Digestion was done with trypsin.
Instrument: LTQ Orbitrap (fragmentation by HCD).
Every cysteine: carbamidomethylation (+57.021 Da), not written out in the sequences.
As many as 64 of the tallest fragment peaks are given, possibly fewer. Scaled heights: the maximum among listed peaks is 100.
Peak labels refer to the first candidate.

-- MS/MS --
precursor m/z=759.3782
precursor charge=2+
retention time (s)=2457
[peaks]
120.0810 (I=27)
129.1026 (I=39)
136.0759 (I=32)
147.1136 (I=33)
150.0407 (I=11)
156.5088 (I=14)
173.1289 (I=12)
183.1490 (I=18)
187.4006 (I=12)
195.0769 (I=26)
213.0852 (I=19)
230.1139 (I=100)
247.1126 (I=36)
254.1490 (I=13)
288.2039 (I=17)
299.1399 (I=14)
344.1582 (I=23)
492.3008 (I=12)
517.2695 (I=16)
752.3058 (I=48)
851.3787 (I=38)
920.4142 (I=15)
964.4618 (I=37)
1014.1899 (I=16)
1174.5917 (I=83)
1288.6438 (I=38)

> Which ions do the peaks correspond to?
147.1136: y1+ +K
752.3058: y6+
851.3787: y7+ +V
964.4618: y8+ +I
1174.5917: y10+ +PI
1288.6438: y11+ +N
230.1139: b2+ +TQ
344.1582: b3+ +N
129.1026: y1-H2O+
213.0852: b2-NH3+

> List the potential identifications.
- TQNPIIVSCGWDK, near certain

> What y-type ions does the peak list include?
y1, y6, y7, y8, y10 and y11.